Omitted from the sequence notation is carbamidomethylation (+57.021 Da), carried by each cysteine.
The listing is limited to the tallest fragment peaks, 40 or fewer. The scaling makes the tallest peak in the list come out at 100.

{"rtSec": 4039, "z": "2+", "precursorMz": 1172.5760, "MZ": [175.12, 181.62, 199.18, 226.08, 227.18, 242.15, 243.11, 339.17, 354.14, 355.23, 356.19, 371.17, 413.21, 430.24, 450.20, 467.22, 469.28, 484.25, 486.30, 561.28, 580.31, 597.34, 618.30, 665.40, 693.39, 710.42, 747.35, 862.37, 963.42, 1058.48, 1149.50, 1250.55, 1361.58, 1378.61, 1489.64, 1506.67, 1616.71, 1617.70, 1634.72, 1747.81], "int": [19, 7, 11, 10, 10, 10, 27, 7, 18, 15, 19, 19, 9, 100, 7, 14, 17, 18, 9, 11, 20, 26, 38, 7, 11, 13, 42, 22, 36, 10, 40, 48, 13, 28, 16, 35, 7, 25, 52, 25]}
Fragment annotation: 175.12 (y1 +R), 430.24 (y4 +PSA), 561.28 (y5 +M), 618.30 (y6 +G), 747.35 (y7 +E), 862.37 (y8 +D), 963.42 (y9 +T), 1149.50 (y10 +W), 1250.55 (y11 +T), 1378.61 (y12 +Q), 1506.67 (y13 +Q), 1634.72 (y14 +Q), 1747.81 (y15 +I), 227.18 (b2 +LL), 355.23 (b3 +Q), 469.28 (b4 +N), 597.34 (b5 +Q), 710.42 (b6 +I), 413.21 (y4-NH3), 1361.58 (y12-NH3), 1489.64 (y13-NH3), 1616.71 (y14-H2O), 1617.70 (y14-NH3), 580.31 (b5-NH3), 693.39 (b6-NH3), 199.18 (a2), 242.15 (LQ internal), 243.11 (QN internal), 356.19 (LQN internal), 371.17 (QNQ internal), 484.25 (LQNQ internal)
Assignment: LLQNQIQQQTWTDEGMPSAR (0.99)
Molecular formula: C99H158N30O34S
Calculated monoisotopic mass: 2343.1277 Da
Error: +4.1 ppm
Share of listed intensity explained: 90%
Backbone bonds with an ion: 16 of 19
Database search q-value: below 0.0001
Neutral mass: 2343.137 Da

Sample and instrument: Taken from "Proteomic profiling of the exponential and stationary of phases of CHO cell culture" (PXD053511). Sample species: Cricetulus griseus. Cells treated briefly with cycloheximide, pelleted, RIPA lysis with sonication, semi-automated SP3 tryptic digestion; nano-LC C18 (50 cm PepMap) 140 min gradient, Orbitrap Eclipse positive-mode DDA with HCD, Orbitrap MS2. Sample details: strain: CHO-K1GS (non-antibody producing); material: cell pellet; medium: CD FortiCHO with 4 mM L-glutamine; treatment: cycloheximide before harvest; dose: 100 µg/ml for 5 min; time: 96 h (exponential phase). Proteolysis: trypsin. Instrument: Orbitrap Eclipse (fragmentation by HCD).